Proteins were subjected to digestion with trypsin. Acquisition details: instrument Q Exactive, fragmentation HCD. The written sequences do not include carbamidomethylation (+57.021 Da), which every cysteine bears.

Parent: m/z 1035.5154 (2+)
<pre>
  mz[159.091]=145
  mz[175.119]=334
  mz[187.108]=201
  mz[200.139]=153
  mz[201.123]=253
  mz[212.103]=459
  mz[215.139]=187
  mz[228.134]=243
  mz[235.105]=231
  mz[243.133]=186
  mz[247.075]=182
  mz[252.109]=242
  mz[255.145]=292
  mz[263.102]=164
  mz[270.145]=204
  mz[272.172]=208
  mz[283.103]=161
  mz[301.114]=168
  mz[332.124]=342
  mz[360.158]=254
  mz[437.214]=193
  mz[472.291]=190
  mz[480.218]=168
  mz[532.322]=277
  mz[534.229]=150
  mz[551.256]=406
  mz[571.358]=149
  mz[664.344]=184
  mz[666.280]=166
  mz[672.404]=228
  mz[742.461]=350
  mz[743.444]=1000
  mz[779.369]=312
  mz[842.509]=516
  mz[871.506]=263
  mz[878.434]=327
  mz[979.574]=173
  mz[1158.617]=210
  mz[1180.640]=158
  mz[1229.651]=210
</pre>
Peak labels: 175.119 y1; 235.105 a2; 263.102 b2; 332.124 b3-H2O; 532.322 y4; 742.461 y6; 871.506 y7; 1158.617 y10; 1229.651 y11
Peptide candidates:
1. DFSVTYQAATDEPLPLFR: high
Modified residues: none
Molecular formula: C95H140N22O30
Monoisotopic mass: 2069.0106 Da
Precursor mass error: +2.7 ppm
Cleavages seen: 7 of 17
Order taken from the database: D1-F2, S3-Q7, A9-D11, P13-L14, P15-F17